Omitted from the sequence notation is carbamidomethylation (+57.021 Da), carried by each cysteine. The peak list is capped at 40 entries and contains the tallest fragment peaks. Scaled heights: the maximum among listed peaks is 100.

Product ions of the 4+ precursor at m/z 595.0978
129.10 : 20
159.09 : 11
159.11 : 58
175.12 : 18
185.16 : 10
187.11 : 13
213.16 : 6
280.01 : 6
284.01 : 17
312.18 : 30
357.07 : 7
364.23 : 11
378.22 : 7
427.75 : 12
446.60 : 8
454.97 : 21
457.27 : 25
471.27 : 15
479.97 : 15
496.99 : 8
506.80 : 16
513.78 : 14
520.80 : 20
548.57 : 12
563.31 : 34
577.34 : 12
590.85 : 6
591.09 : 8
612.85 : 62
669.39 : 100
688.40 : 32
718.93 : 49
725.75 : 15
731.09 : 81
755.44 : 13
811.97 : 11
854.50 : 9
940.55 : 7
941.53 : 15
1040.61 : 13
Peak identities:
175.12  y1
312.18  y2
513.78  y8^2
563.31  y9^2
612.85  y10^2
669.39  y11^2
446.60  y11^3
718.93  y12^2
811.97  y13^2
688.40  y17^3
731.09  y18^3
548.57  y18^4
187.11  b2
941.53  b8
471.27  b8^2
520.80  b9^2
577.34  b10^2
159.11  a2
590.85  prec-17^4
185.16  internal VL-28
213.16  internal VL
159.09  Imm-W
591.09  prec-17^4 isotope
Proposed sequence: SVKGRNLWVLVVGRFPKEHR
Reliability: near certain, 99%
Calculated monoisotopic mass: 2376.3655 Da | Intensity explained: 74% | Source protein: Carboxypeptidase M (CPM, P14384) | Protein's organism: Homo sapiens | Observed mass: 2376.362 Da | Residues the ladder does not order: S1-V2, G4-L7, G13-E18

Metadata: The sample was obtained from Homo sapiens. Digested with trypsin. Fragmented by HCD.